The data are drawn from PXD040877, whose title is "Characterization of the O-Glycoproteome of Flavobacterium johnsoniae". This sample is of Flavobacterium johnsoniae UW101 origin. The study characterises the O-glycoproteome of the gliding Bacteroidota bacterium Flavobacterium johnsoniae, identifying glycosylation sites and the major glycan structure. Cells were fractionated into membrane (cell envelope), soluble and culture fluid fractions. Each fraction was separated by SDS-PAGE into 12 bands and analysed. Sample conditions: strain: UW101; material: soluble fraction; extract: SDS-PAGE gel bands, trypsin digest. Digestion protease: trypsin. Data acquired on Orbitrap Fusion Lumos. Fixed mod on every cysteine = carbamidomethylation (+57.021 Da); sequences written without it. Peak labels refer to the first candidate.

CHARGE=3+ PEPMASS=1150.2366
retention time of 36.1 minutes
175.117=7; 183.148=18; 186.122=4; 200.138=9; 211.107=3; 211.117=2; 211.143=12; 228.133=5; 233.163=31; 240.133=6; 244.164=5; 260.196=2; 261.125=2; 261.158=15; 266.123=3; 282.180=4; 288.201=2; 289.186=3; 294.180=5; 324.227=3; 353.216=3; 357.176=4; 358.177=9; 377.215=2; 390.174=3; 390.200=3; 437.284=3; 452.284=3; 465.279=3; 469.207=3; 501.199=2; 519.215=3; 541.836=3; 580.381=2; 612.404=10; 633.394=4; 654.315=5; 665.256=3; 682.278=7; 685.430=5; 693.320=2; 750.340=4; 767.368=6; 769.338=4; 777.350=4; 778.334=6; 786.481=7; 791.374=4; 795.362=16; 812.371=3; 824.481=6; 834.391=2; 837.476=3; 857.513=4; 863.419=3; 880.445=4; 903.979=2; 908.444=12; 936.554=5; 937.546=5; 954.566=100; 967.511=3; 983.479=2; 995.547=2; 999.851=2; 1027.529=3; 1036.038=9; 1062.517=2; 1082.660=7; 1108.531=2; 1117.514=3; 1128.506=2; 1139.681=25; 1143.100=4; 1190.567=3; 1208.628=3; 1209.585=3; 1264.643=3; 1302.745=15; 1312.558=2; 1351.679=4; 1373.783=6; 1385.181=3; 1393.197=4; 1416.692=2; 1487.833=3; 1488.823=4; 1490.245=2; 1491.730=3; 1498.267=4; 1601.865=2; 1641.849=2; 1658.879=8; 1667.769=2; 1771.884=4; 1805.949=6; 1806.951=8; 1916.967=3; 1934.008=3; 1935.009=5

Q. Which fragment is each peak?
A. 954.57 [y9] | 233.16 [a2] | 1139.68 [y11] | 183.15 [int. PI-CO] | 1302.75 [y12] | 261.16 [b2] | 211.14 [int. PI] | 1036.04 [y19²⁺] | 358.18 [int. PIM[+15.9949]] | 200.14 [int. LN-CO] | 1658.88 [y16] | 1806.95 [y17 13C] | 786.48 [y7] | 1082.66 [y10] | 175.12 [y1] | 1805.95 [y17] | 1373.78 [y13] | 228.13 [int. LN] | 937.55 [y9-NH3] | 1935.01 [y18 13C] | 936.55 [y9-H2O] | 685.43 [y6] | 857.51 [y8] | 1488.82 [y14 13C] | 186.12 [int. GK] | 1143.10 [y21²⁺] | 1351.68 [y25²⁺] | 266.12 [int. HQ] | 390.20 [b3] | 1027.53 [y19-NH3²⁺] | 541.84 [y10²⁺] | 1934.01 [y18] | 1487.83 [y14] | 967.51 [y18²⁺] | 1416.69 [y26-NH3²⁺] | 261.13 [int. IM[+15.9949]] | 1641.85 [y16-NH3] | 288.20 [y2] | 1601.87 [y15]

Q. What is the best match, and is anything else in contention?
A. FLEPIM[+15.9949]SNSETIHQFGNNAYGKPATGLNILR (prob. 0.99)